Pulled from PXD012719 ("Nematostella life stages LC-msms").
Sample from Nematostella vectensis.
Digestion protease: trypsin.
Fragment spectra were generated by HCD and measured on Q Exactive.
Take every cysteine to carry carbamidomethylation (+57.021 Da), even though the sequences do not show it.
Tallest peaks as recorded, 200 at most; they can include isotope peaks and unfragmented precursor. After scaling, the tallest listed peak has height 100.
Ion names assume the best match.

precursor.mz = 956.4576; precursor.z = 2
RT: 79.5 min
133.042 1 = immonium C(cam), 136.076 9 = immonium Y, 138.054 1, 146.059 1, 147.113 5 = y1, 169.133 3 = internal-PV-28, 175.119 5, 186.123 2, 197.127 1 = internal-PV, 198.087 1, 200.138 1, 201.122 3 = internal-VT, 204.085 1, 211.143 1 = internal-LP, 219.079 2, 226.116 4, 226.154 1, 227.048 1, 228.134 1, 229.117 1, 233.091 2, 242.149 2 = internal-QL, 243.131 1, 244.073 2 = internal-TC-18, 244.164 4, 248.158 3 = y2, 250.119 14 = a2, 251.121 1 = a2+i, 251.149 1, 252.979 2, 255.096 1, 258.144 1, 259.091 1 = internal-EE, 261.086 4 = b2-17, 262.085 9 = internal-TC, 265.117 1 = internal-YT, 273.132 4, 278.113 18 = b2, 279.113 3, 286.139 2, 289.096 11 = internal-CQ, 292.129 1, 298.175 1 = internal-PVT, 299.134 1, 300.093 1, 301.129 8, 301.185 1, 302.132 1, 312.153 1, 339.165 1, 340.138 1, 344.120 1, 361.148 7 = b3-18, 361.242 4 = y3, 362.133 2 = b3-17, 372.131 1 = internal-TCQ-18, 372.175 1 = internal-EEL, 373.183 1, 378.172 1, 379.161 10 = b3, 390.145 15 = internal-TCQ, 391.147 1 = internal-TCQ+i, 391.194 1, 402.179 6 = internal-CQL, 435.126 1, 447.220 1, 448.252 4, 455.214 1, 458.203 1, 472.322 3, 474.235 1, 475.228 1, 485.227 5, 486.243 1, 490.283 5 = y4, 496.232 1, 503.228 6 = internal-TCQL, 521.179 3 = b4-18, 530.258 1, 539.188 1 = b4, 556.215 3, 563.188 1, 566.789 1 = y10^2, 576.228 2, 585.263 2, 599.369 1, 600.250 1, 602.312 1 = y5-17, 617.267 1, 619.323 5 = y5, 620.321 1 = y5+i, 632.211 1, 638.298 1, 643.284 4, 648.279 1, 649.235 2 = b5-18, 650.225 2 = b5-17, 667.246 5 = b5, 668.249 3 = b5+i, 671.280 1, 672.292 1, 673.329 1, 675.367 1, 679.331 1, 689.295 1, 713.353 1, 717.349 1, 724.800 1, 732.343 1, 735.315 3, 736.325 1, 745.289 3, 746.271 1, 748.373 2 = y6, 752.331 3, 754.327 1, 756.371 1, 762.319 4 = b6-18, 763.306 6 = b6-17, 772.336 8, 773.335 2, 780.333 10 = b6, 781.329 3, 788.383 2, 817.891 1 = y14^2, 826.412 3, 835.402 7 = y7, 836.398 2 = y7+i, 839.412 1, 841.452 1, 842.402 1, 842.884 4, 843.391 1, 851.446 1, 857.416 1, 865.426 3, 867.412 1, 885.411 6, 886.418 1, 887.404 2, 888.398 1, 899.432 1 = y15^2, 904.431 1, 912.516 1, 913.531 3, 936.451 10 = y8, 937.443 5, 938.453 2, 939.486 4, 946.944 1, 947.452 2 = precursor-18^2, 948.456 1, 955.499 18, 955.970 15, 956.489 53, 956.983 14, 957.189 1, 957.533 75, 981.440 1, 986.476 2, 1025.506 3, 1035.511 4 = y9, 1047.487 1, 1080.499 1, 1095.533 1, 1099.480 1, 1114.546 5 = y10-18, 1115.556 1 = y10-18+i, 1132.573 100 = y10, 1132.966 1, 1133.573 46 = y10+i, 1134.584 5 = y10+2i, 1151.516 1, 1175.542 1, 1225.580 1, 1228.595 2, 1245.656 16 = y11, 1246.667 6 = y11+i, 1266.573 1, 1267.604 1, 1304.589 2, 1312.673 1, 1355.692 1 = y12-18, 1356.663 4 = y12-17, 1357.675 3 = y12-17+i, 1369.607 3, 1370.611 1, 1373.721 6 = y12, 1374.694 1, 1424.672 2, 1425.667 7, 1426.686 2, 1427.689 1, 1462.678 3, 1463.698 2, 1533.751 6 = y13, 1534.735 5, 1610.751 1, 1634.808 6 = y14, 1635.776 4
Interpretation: NYTCQLPVTSEEELTK, very strong, 99%
Modifications: only the fixed ones
Chemical formula: C81H130N20O31S
Explained intensity: 51%
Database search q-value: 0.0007
Precursor neutral mass: 1910.901 Da
Cleavage: one end was not made by the enzyme